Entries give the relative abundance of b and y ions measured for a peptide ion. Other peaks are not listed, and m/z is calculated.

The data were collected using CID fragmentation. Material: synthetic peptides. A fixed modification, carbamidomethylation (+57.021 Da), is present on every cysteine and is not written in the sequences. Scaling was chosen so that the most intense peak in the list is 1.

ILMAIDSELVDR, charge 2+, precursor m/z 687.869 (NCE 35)
227.175	0.15 [b2]
290.146	0.21 [y2]
358.216	0.30 [b3]
389.214	0.22 [y3]
417.204	0.02 [y7^2]
429.253	0.37 [b4]
502.298	0.28 [y4]
509.264	0.01 [y9^2]
542.337	0.44 [b5]
574.784	0.52 [y10^2]
631.326	0.24 [y11^2]
631.341	0.24 [y5]
657.364	0.26 [b6]
718.373	0.25 [y6]
744.396	0.08 [b7]
833.400	1.00 [y7]
873.439	0.18 [b8]
946.484	0.46 [y8]
986.523	0.16 [b9]
1017.521	0.46 [y9]
1085.591	0.22 [b10]
1148.562	0.54 [y10]
1200.618	0.15 [b11]
1261.646	0.01 [y11]

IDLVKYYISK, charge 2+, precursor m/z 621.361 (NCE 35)
229.118	0.10 [b2]
234.145	0.12 [y2]
285.186	0.01 [b5^2]
337.181	0.01 [y5^2]
342.202	0.29 [b3]
347.229	0.05 [y3]
366.718	0.01 [b6^2]
401.229	0.07 [y6^2]
441.271	0.10 [b4]
448.250	0.01 [b7^2]
450.763	0.05 [y7^2]
507.305	1.00 [y8^2]
510.292	0.12 [y4]
548.308	0.01 [b9^2]
564.819	0.56 [y9^2]
569.366	0.05 [b5]
673.356	0.49 [y5]
732.429	0.08 [b6]
801.451	0.72 [y6]
895.492	0.10 [b7]
900.519	0.35 [y7]
1008.576	0.21 [b8]
1013.603	0.15 [y8]
1095.609	0.10 [b9]
1128.630	0.05 [y9]

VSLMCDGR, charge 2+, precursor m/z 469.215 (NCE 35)
175.119	0.02 [y1]
187.108	0.23 [b2]
232.140	0.17 [y2]
254.103	0.01 [y4^2]
300.192	0.14 [b3]
319.623	0.03 [y5^2]
347.167	0.12 [y3]
376.165	1.00 [y6^2]
419.681	0.15 [y7^2]
431.232	0.18 [b4]
507.198	0.82 [y4]
591.263	0.03 [b5]
638.238	0.93 [y5]
706.290	0.15 [b6]
751.323	0.89 [y6]
763.311	0.01 [b7]
838.355	0.32 [y7]

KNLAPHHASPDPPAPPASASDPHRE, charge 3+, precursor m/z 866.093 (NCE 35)
243.145	0.01 [b2]
304.162	0.01 [y2]
327.154	0.01 [y5^2]
331.193	0.01 [b6^2]
356.229	0.01 [b3]
370.670	0.01 [y6^2]
399.722	0.01 [b7^2]
406.188	0.01 [y7^2]
427.266	0.02 [b4]
435.241	0.01 [b8^2]
441.220	0.01 [y3]
478.757	0.01 [b9^2]
485.223	0.01 [y9^2]
524.319	0.01 [b5]
527.283	0.01 [b10^2]
533.749	0.01 [y10^2]
538.273	0.36 [y4]
582.276	0.21 [y11^2]
584.797	0.19 [b11^2]
617.794	0.01 [y12^2]
633.323	0.02 [b12^2]
653.300	0.01 [y5]
661.378	0.03 [b6]
666.321	0.01 [y13^2]
681.849	0.01 [b13^2]
714.847	1.00 [y14^2]
717.368	0.12 [b14^2]
740.332	0.02 [y6]
765.894	0.04 [b15^2]
772.360	0.01 [y15^2]
798.437	0.03 [b7]
811.369	0.03 [y7]
814.421	0.01 [b16^2]
820.887	0.04 [y16^2]
849.939	0.02 [b17^2]
869.474	0.01 [b8]
893.455	0.01 [b18^2]
898.401	0.02 [y8]
899.921	0.01 [y18^2]
928.974	0.02 [b19^2]
956.506	0.05 [b9]
968.451	0.02 [y19^2]
969.438	0.02 [y9]
972.490	0.01 [b20^2]
1030.003	0.27 [b21^2]
1053.559	0.01 [b10]
1066.491	0.04 [y10]
1078.530	0.01 [b22^2]
1121.025	0.02 [y22^2]
1147.059	0.01 [b23^2]
1163.544	0.14 [y11]
1168.586	0.67 [b11]
1177.567	0.02 [y23^2]
1234.581	0.04 [y12]
1234.589	0.04 [y24^2]
1265.639	0.01 [b12]
1331.634	0.02 [y13]
1362.691	0.01 [b13]
1428.687	0.11 [y14]
1433.728	0.08 [b14]
1530.781	0.01 [b15]
1543.714	0.01 [y15]
1640.766	0.01 [y16]
1727.798	0.01 [y17]
1798.835	0.01 [y18]

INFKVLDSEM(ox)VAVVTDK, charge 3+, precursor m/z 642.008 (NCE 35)
228.134	0.09 [b2]
252.152	0.01 [b4^2]
262.140	0.07 [y2]
281.166	0.01 [y5^2]
316.684	0.01 [y6^2]
358.229	0.04 [b6^2]
363.187	0.19 [y3]
366.219	0.04 [y7^2]
375.203	0.05 [b3]
439.736	0.24 [y8^2]
459.258	0.06 [b8^2]
462.256	0.31 [y4]
503.298	0.12 [b4]
504.258	0.07 [y9^2]
523.779	0.15 [b9^2]
547.774	0.31 [y10^2]
561.324	0.43 [y5]
597.297	0.74 [b10^2]
602.366	0.13 [b5]
605.287	0.19 [y11^2]
632.361	1.00 [y6]
646.831	0.03 [b11^2]
661.829	0.04 [y12^2]
682.350	0.27 [b12^2]
711.363	0.03 [y13^2]
715.450	0.23 [b6]
731.430	0.58 [y7]
731.884	0.58 [b13^2]
775.411	0.16 [y14^2]
781.418	0.15 [b14^2]
830.477	0.19 [b7]
831.942	0.22 [b15^2]
848.945	0.63 [y15^2]
878.465	0.28 [y8]
889.456	0.08 [b16^2]
905.966	0.18 [y16^2]
917.509	0.04 [b8]
1007.508	0.04 [y9]
1046.552	0.12 [b9]
1094.540	0.01 [y10]
1193.587	0.05 [b10]
1209.567	0.02 [y11]
1292.656	0.01 [b11]
1322.651	0.01 [y12]
1363.693	0.01 [b12]

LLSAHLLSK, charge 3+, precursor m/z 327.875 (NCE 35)
147.113	0.01 [y1]
174.118	0.01 [y3^2]
227.175	0.13 [b2]
230.660	0.01 [y4^2]
234.145	0.01 [y2]
261.655	0.01 [b5^2]
299.190	0.03 [y5^2]
314.207	0.01 [b3]
318.197	0.01 [b6^2]
334.708	0.01 [y6^2]
347.229	0.01 [y3]
374.739	0.01 [b7^2]
378.224	1.00 [y7^2]
385.245	0.01 [b4]
418.255	0.01 [b8^2]
434.766	0.16 [y8^2]
460.313	0.01 [y4]
522.303	0.01 [b5]
597.372	0.01 [y5]
635.388	0.01 [b6]
668.409	0.01 [y6]
755.441	0.01 [y7]

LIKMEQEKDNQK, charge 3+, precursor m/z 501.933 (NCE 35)
147.113	0.02 [y1]
178.139	0.01 [b3^2]
195.111	0.01 [y3^2]
227.175	0.08 [b2]
275.171	0.02 [y2]
308.180	0.01 [b5^2]
316.672	0.03 [y5^2]
355.270	0.02 [b3]
372.210	0.02 [b6^2]
381.193	0.01 [y6^2]
389.214	0.09 [y3]
436.731	0.06 [b7^2]
445.222	0.05 [y7^2]
486.311	0.09 [b4]
504.241	0.01 [y4]
509.744	0.01 [y8^2]
558.292	0.09 [b9^2]
575.264	0.38 [y9^2]
615.313	0.06 [b10^2]
615.353	0.06 [b5]
632.336	0.03 [y5]
639.311	1.00 [y10^2]
679.343	0.09 [b11^2]
695.853	0.11 [y11^2]
743.412	0.01 [b6]
761.379	0.02 [y6]
872.455	0.02 [b7]
889.437	0.02 [y7]
1000.550	0.01 [b8]
1018.480	0.01 [y8]
1115.577	0.01 [b9]
1149.521	0.01 [y9]
1229.620	0.01 [b10]

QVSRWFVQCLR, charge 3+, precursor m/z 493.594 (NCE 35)
144.605	0.01 [y2^2]
175.119	0.07 [y1]
224.620	0.03 [y3^2]
228.134	0.06 [b2]
236.137	0.01 [b4^2]
288.650	0.22 [y4^2]
315.166	0.01 [b3]
329.177	0.02 [b5^2]
338.184	0.21 [y5^2]
402.711	0.10 [b6^2]
411.718	0.05 [y6^2]
448.234	0.35 [y3]
452.245	0.08 [b7^2]
471.267	0.13 [b4]
504.758	0.03 [y7^2]
516.275	0.05 [b8^2]
576.292	1.00 [y4]
582.808	0.06 [y8^2]
596.290	0.01 [b9^2]
626.324	0.46 [y9^2]
652.832	0.02 [b10^2]
657.347	0.01 [b5]
675.361	0.47 [y5]
804.415	0.03 [b6]
822.429	0.04 [y6]
903.484	0.01 [b7]
1008.508	0.01 [y7]
1031.542	0.01 [b8]